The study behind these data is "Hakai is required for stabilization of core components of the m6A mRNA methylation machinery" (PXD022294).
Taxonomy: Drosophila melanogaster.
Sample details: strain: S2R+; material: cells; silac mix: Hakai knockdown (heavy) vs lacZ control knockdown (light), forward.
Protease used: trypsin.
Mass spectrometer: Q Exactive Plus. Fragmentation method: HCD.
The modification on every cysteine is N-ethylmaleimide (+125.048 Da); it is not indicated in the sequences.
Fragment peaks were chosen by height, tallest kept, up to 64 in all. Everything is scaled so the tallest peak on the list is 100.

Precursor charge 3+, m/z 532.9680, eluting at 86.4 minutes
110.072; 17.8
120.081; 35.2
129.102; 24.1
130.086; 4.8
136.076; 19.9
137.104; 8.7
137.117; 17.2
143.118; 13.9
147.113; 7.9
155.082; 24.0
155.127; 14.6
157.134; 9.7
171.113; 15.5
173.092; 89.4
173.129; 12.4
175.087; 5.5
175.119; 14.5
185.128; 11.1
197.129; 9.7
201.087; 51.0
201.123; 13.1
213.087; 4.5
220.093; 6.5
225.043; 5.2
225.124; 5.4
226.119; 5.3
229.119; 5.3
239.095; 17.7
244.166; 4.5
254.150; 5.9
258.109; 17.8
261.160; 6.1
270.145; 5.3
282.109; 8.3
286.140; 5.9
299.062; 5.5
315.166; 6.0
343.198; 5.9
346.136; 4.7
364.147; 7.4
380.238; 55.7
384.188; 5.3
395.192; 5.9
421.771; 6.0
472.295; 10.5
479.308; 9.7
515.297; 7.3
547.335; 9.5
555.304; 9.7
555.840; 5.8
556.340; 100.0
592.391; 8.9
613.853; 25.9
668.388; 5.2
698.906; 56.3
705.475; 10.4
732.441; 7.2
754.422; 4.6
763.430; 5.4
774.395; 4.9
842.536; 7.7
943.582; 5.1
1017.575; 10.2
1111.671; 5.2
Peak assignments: 155.127 [y1]; 380.238 [y4]; 479.308 [y5]; 592.391 [y6]; 705.475 [y7]; 842.536 [y8]; 421.771 [y8^2]; 943.582 [y9]; 472.295 [y9^2]; 1111.671 [y11]; 556.340 [y11^2]; 613.853 [y12^2]; 698.906 [y14^2]; 763.430 [y15^2]; 201.087 [b2]; 258.109 [b3]; 137.117 [y1-H2O]; 547.335 [y11-H2O^2]; 754.422 [y15-H2O^2]; 173.092 [a2]; 143.118 [int(GL-CO)]; 155.082 [int(PG)]; 171.113 [int(GL)]; 197.129 [int(VP)]; 201.123 [int(LD-CO)]; 213.087 [int(DP)]; 226.119 [int(PGA)]; 229.119 [int(LD)]; 254.150 [int(VPG)]; 270.145 [int(PAT)]; 286.140 [int(GLD)]; 110.072 [H immonium]
Rank 1: AEGLDPATHLIVPGAK(+8), probability 99%
Molecular formula: C65[13C]6H117N17[15N]2O22
Intensity explained: 68%
Protein match: RE24907p (Saf-B, Q8IGV1)
Location: 93-108
Species: Drosophila melanogaster
Measured neutral mass: 1595.882 Da